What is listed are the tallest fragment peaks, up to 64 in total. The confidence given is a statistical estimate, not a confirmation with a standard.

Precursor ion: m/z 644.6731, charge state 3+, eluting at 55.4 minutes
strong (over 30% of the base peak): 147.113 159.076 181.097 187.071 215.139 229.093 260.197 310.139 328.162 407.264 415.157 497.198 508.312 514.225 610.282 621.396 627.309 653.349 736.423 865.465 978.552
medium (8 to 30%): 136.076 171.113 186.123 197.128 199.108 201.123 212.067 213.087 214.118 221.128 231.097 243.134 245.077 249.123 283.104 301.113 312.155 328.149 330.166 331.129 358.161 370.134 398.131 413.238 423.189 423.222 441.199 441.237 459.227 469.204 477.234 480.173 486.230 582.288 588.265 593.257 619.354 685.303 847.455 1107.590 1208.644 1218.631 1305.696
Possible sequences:
1. DANNVLPTEIEDITFLK (near certain)
Modified residues: none | Cleavages seen: 15 of 16 | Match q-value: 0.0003 | Precursor neutral mass: 1930.997 Da | Order taken from the database: D1-A2
Fragment annotation: 147.113 is y1, 159.076 is a2, 171.113 is int(PT-CO), 181.097 is int(PT-H2O), 186.123 is int(NV-CO), 187.071 is b2, 197.128 is int(IT-H2O), 199.108 is int(PT), 213.087 is int(TE-H2O), 214.118 is int(NV), 215.139 is int(IT), 221.128 is int(TF-CO), 229.093 is int(NN), 231.097 is int(TE), 243.134 is int(EI), 245.077 is int(ED), 249.123 is int(TF), 260.197 is y2, 283.104 is b3-H2O, 301.113 is b3, 310.139 is int(PTE-H2O), 312.155 is int(DIT-H2O), 328.149 is int(PTE), 328.162 is int(NNV), 330.166 is int(DIT), 358.161 is int(IED), 398.131 is b4-NH3, 407.264 is y3, 415.157 is b4, 441.237 is int(LPTE), 477.234 is int(DITF), 486.230 is a5, 497.198 is b5-NH3, 508.312 is y4, 514.225 is b5, 610.282 is b6-NH3, 621.396 is y5, 627.309 is b6, 653.349 is y11^2+, 685.303 is int(PTEIED), 736.423 is y6, 847.455 is y7-H2O, 865.465 is y7, 978.552 is y8, 1107.590 is y9, 1208.644 is y10, 1305.696 is y11

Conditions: Protease: trypsin. MS/MS on Q Exactive, fragmentation by HCD.